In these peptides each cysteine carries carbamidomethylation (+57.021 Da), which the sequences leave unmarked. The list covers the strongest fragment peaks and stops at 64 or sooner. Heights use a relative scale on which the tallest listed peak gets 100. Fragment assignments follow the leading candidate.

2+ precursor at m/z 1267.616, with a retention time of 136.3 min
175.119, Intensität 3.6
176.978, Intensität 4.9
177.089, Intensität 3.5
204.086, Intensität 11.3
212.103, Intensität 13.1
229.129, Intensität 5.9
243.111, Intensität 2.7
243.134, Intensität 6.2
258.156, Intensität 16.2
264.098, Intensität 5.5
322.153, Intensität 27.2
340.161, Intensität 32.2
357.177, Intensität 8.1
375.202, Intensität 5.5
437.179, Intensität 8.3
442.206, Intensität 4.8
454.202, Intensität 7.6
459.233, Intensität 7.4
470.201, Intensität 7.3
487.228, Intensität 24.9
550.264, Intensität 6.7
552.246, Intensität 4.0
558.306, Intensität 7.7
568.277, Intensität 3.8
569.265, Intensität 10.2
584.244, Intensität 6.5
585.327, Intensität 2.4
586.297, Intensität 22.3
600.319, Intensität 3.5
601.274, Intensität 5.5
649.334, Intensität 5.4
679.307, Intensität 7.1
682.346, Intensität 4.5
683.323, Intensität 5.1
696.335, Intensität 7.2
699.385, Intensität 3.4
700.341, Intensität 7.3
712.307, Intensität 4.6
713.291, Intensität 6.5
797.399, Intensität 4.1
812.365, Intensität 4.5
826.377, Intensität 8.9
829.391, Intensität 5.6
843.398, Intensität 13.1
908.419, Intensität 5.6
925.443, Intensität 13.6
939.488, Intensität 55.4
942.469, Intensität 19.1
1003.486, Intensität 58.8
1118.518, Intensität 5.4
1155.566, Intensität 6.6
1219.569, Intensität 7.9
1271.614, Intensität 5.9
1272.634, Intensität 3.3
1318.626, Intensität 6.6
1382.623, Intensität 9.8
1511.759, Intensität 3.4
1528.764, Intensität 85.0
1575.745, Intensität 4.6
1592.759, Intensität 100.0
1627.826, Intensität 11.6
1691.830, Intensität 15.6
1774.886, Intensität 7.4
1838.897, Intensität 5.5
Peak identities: [(175.119, "y(1)"), (322.153, "y(2)"), (437.179, "y(3)"), (550.264, "y(4)"), (649.334, "y(5)"), (1003.486, "y(8)"), (1118.518, "y(9)"), (1219.569, "y(10)"), (1382.623, "y(11)"), (1592.759, "y(13)"), (1691.830, "y(14)"), (1838.897, "y(15)"), (243.134, "b(2)"), (357.177, "b(3)"), (568.277, "b(5)"), (696.335, "b(6)"), (843.398, "b(7)"), (942.469, "b(8)"), (258.156, "y(2)-CH4SO"), (939.488, "y(8)-CH4SO"), (1155.566, "y(10)-CH4SO"), (601.274, "y(10)-H2O++"), (1318.626, "y(11)-CH4SO"), (1528.764, "y(13)-CH4SO"), (1575.745, "y(13)-NH3"), (1627.826, "y(14)-CH4SO"), (679.307, "b(6)-NH3"), (826.377, "b(7)-NH3"), (925.443, "b(8)-NH3"), (212.103, "int(NP)"), (243.111, "int(NQ)"), (340.161, "int(PNQ)"), (375.202, "int(QFV)"), (454.202, "int(NPNQ)"), (487.228, "int(PNQF)"), (586.297, "int(PNQFV)")]
Top candidate: IENPNQFVPLYTDPQEVLDM(+15.99)R (confident)
Mods: oxidation on M20 | Elemental formula: C112H172N28O37S | Theoretical neutral mass: 2533.2159 Da | Share of listed intensity explained: 80% | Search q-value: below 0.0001 | Order not fixed by the main ion series: I1-E2, P4-N5, P9-L10, P14-E16

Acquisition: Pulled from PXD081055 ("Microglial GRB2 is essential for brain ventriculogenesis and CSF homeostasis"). The origin of the sample is Mus musculus. Sample conditions: material: whole brain; genotype: microglia-specific Grb2 knockout (Cx3cr1-Cre Grb2 fl/fl); health: hydrocephalus. The sample was digested using trypsin. Instrument and fragmentation method: Q Exactive Plus, HCD.